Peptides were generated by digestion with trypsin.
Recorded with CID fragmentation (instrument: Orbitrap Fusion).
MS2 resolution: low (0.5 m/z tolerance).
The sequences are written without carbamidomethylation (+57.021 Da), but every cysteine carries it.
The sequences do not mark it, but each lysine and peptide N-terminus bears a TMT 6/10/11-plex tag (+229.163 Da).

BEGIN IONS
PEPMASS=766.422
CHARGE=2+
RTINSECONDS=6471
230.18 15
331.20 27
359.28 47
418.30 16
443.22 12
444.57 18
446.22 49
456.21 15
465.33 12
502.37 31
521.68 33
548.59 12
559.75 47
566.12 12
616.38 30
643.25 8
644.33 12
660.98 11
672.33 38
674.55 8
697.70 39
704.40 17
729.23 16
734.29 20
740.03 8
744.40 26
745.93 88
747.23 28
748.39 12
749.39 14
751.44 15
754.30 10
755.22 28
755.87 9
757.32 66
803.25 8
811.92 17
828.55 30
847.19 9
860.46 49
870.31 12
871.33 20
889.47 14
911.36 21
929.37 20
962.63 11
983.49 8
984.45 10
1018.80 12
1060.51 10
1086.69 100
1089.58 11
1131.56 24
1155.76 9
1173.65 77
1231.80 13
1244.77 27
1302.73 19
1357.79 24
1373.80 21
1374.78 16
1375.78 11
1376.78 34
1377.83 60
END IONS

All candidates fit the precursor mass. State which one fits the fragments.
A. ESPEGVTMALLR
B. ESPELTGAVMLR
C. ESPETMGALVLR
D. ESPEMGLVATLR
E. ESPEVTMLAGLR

Answer: A

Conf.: very strong, 99%
Matched peaks:
  1086.69 y10
  1173.65 y11
  757.32 p-H2O 2+
  446.22 b2
  860.46 y8
  359.28 b1
  672.33 b4
  828.55 b6
  1244.77 b10
  331.20 a1
  1357.79 b11
  1131.56 b9
  911.36 b7-H2O
  929.37 b7
  704.40 y6
  418.30 a2
  729.23 b5
  644.33 a4
  1060.51 b8